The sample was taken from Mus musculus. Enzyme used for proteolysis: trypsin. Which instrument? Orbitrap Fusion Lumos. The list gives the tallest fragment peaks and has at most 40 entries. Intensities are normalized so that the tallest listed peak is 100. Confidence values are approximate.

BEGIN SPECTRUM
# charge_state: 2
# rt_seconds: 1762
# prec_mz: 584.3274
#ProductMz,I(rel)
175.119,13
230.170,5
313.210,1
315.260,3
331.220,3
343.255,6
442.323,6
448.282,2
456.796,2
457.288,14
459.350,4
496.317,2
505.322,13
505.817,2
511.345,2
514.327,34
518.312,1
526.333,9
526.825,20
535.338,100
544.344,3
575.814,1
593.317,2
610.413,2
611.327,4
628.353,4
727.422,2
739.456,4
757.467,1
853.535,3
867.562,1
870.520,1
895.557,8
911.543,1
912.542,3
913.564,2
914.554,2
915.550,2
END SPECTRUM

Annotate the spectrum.
175.119 y1 +R, 331.220 y2 +R, 343.255 b1 +[TMT6plex]-I, 442.323 b2 +V, 313.210 y2-H2O, 628.353 y5-H3PO4, 727.422 y6-H3PO4, 511.345 b3-H3PO4, 610.413 b4-H3PO4, 739.456 b5-H3PO4, 895.557 b6-H3PO4, 448.282 b6-H3PO4^2, 315.260 a1, 535.338 prec-H3PO4^2, 575.814 prec-NH3^2, 230.170 cleaved tag

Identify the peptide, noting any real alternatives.
[TMT6plex]-IVS[Phospho]VERR
Confidence in the match: almost certain, 99%
Alternative assignments: none

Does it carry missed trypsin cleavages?
Yes, 1; the enzyme did not cut after R6.